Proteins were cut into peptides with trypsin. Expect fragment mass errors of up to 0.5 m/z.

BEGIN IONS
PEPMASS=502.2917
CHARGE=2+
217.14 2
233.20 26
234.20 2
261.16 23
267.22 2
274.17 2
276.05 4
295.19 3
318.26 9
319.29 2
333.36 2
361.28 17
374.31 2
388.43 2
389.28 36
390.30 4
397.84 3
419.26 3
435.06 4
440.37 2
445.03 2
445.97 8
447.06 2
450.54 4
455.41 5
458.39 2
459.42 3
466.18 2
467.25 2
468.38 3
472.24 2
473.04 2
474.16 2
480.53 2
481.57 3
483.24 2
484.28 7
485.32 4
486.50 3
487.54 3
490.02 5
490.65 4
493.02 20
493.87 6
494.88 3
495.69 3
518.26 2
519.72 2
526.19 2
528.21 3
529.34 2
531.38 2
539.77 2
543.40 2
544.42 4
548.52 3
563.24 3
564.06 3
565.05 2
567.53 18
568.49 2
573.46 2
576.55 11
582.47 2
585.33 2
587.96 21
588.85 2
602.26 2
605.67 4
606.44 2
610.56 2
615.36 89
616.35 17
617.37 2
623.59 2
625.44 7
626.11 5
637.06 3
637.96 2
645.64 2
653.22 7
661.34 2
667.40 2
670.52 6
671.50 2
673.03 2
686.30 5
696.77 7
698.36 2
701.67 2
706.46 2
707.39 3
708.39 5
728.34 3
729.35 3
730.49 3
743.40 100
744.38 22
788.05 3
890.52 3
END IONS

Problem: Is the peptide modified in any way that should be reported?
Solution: No reportable modification.

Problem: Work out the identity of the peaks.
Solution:
ion	m/z
y7	743.40
y5	615.36
b4	389.28
a2	233.20
b2	261.16
y7 iso1	744.38
y5 iso1	616.35
a4	361.28
b3	318.26
y8 2+	445.97
b4 iso1	390.30
y3	419.26
y8	890.52

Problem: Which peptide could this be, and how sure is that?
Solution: LFGAPVLMR [near certain, 99%]